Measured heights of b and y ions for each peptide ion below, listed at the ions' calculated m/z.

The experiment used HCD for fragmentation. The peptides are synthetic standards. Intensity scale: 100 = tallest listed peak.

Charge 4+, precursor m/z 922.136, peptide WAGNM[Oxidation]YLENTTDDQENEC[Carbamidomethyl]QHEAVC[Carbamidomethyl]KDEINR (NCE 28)
175.119 43 y1
258.124 44 b2
289.162 27 y2
315.145 19 b3
402.246 23 y3
429.188 14 b4
467.724 18 y7^2
531.289 75 y4
576.224 37 b5
617.298 19 y10^2
646.315 54 y5
685.828 33 y11^2
739.287 37 b6
774.410 34 y6
829.872 35 y13^2
852.371 32 b7
894.394 32 y14^2
934.441 82 y7
951.415 74 y15^2
981.413 26 b8
1015.936 41 y16^2
1095.456 19 b9
1104.547 67 y9
1137.479 34 y18^2
1194.993 44 y19^2
1196.504 100 b10
1233.589 29 y10
1245.516 29 y20^2
1297.552 36 b11
1370.648 26 y11

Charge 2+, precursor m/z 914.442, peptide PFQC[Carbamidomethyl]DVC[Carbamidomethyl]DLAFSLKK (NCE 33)
147.113 22 y1
245.128 96 b2
275.208 62 y2
373.187 100 b3
388.292 22 y3
475.324 72 y4
533.218 20 b4
622.392 47 y5
648.245 56 b5
693.429 42 y6
728.352 7 y12^2
747.313 20 b6
792.381 9 y13^2
806.513 41 y7
865.916 17 y14^2
907.344 10 b7
921.540 32 y8
1022.371 44 b8
1081.571 79 y9
1135.455 9 b9
1180.639 46 y10
1206.492 14 b10
1295.666 49 y11
1455.697 76 y12
1583.756 15 y13

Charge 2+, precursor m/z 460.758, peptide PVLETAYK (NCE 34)
147.113 40 y1
197.128 54 b2
310.176 36 y2
310.213 8 b3
381.213 16 y3
439.255 7 b4
482.261 32 y4
540.303 4 b5
611.304 25 y5
724.388 100 y6
823.456 50 y7

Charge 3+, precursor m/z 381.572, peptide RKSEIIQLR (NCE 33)
175.119 36 y1
186.621 2 b3^2
251.143 5 b4^2
265.176 3 y4^2
285.203 3 b2
288.203 26 y2
307.685 8 b5^2
372.235 4 b3
416.262 100 y3
501.278 70 b4
529.346 81 y4
614.362 39 b5
642.430 11 y5
727.446 3 b6
771.472 1 y6
855.505 1 b7
858.504 2 y7

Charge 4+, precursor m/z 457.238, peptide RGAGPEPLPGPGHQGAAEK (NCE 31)
147.113 12 y1
220.124 4 b5^2
276.155 3 y2
284.646 7 b6^2
333.172 9 b7^2
342.188 45 b4
347.193 3 y3
350.177 10 y11^3
370.688 4 y7^2
399.199 2 y8^2
439.241 2 b5
447.725 28 y9^2
475.251 7 y5
476.236 26 y10^2
524.762 89 y11^2
538.274 1 y17^3
568.284 100 b6
581.304 4 y12^2
603.310 6 y6
629.831 1 y13^2
665.337 3 b7
740.369 4 y7
740.376 4 b16^2
778.421 7 b8
797.390 3 y8
894.443 5 y9
951.464 7 y10
1048.517 5 y11

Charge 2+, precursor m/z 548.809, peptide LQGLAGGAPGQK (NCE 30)
147.113 3 y1
242.150 46 b2
275.171 1 y2
299.171 38 b3
332.193 2 y3
343.185 1 y8^2
412.255 3 b4
429.246 55 y4
492.267 4 y11^2
500.283 5 y5
540.314 6 b6
557.304 9 y6
614.326 41 y7
668.373 2 b8
685.363 60 y8
798.447 11 y9
855.468 100 y10
983.527 2 y11

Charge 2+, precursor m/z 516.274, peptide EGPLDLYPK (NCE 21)
147.113 8 y1
187.071 3 b2
244.166 100 y2
407.229 44 y3
423.242 89 y7^2
451.753 10 y8^2
520.313 37 y4
635.340 88 y5
748.424 10 y6
788.383 5 b7
845.477 7 y7
902.498 3 y8

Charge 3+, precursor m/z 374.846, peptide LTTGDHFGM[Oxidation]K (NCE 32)
147.113 89 y1
215.139 31 b2
318.152 32 y5^2
351.170 49 y3
375.666 12 y6^2
404.176 46 y7^2
454.700 100 y8^2
498.238 53 y4
505.224 28 y9^2
635.297 32 y5
807.345 56 y7